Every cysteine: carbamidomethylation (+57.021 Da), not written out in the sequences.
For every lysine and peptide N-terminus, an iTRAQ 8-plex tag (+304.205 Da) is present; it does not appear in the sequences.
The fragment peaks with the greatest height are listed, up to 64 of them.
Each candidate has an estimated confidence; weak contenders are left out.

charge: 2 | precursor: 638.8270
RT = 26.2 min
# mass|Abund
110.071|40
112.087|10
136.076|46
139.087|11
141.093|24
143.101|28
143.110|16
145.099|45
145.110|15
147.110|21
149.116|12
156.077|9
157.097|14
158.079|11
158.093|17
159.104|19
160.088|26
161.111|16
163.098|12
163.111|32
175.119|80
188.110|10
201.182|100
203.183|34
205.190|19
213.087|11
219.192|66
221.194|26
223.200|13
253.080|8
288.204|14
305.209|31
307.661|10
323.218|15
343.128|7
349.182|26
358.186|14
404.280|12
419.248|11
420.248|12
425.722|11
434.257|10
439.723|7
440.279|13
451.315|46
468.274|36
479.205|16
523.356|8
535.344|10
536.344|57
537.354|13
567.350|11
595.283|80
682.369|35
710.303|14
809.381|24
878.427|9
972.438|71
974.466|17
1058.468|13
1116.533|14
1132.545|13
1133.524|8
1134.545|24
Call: YVDYQER (0.85)
PTMs: only the fixed ones
Chemical formula: C50[13C]7H85N14[15N]O18
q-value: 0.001
Species: Penaeus vannamei
Order not shown by the fragments: Y4-E6
Annotated peaks: 175.119 y1, 595.283 y4, 136.076 imm Y, 468.274 b1, 682.369 b3, 809.381 y6, 158.093 y1-NH3, 710.303 y5, 440.279 a1, 567.350 b2, 112.087 imm R-NH3

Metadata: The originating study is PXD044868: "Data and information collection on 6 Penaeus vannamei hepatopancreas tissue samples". Sample: Penaeus vannamei. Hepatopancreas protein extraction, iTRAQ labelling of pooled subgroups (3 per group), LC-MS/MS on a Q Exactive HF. Sample details: material: hepatopancreas; treatment: white spot syndrome virus infection; time: 12 h post infection. Enzyme used for proteolysis: trypsin. The instrument used was Q Exactive HF.